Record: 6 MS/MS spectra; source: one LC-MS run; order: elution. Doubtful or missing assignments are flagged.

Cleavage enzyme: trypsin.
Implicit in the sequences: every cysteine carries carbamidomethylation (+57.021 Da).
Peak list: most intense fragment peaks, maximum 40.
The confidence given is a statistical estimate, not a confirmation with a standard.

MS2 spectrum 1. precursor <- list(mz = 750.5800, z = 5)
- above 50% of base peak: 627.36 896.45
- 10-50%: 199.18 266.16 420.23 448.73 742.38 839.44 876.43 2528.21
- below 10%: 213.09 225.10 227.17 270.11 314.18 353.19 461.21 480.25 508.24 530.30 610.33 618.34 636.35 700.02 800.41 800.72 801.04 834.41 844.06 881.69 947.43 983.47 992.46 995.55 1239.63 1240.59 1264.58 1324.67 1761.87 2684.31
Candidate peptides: {"ILPSVSHKPFESIDQGHVTHNWDEVGPDPNQLR": 0.90}
Measured neutral mass: 3747.864 Da
Peak identities: y5 627.36; y8 896.45; y7 839.44; a2 199.18; y6 742.38; internal-HK 266.16; y7++ 420.23; y8++ 448.73; y11 1239.63; internal-PSVSH 508.24; y5-NH3 610.33; b2 227.17; internal-PSVSHK 636.35; internal-SHK 353.19; internal-PD 213.09; internal-PFES 461.21; y31++ 1761.87; y5++ 314.18; b11++ 618.34; y4 530.30; internal-GPD 270.11; y9 995.55

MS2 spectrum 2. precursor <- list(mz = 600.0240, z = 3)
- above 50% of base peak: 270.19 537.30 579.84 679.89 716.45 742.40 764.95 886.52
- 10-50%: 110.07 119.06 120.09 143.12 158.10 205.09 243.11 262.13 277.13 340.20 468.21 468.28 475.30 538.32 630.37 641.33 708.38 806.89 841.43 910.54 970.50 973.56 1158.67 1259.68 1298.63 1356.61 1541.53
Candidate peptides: {"GLVAVVTGGASGLGLATAKR": 0.90}
Measured neutral mass: 1797.050 Da
Peak identities: y15++ 679.89; b3 270.19; y17++ 764.95; y7 716.45; y13++ 579.84; y14++ 630.37; y14 1259.68; y13 1158.67; a2 143.12; y1-NH3 158.10; y4 475.30; y10 973.56

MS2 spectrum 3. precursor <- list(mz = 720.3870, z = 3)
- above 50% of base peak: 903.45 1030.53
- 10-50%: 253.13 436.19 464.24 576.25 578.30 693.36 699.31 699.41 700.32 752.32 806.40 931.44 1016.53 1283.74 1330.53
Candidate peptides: {"M(+15.99)GLINKEEVLLPLDNPYGK": 0.90}
Measured neutral mass: 2158.139 Da
Peak identities: y8 903.45; b9 1030.53; y7 806.40; y5 578.30; y4 464.24; internal-PLDNPY 700.32; b8 931.44; y9 1016.53

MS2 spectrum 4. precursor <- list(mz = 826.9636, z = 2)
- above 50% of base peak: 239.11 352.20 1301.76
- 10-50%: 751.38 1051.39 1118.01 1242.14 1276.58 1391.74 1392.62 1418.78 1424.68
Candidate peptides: {"THLPVQLLPSSFWK": 0.60}
Measured neutral mass: 1651.913 Da
Peak identities: y11 1301.76; b3 352.20; b2 239.11; y6 751.38

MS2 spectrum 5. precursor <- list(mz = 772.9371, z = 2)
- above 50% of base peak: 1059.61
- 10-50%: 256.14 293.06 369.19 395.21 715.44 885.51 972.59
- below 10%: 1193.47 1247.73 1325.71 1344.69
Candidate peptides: {"LSWVSSGLGGLLDLK": 0.90}
Measured neutral mass: 1543.860 Da
Peak identities: y11 1059.61; b3-H2O 369.19; y7 715.44; y9 885.51; y10 972.59

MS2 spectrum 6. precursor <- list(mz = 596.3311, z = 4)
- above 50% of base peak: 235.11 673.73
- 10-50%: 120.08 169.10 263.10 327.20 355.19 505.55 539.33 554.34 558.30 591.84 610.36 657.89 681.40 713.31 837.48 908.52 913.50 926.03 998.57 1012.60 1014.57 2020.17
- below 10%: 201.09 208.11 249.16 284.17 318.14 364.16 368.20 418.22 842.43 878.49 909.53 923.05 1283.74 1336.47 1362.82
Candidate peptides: {"DFTPAAQAAFQKVVAGVAAALAHK": 0.90}
Measured neutral mass: 2381.295 Da
Peak identities: a2 235.11; y21+++ 673.73; b2 263.10; y5 539.33; y7 681.40; y10 908.52; imm(F) 120.08; y6 610.36; y9 837.48; precursor-H2O++++ 591.84; y21++++ 505.55; y19++ 926.03; internal-PA 169.10; internal-VVAG 327.20; b7-H2O 713.31; b19-H2O++ 913.50; b21++ 1014.57; y2 284.17; b3 364.16; b17-H2O++ 842.43; y14 1362.82; y10 isotope 909.53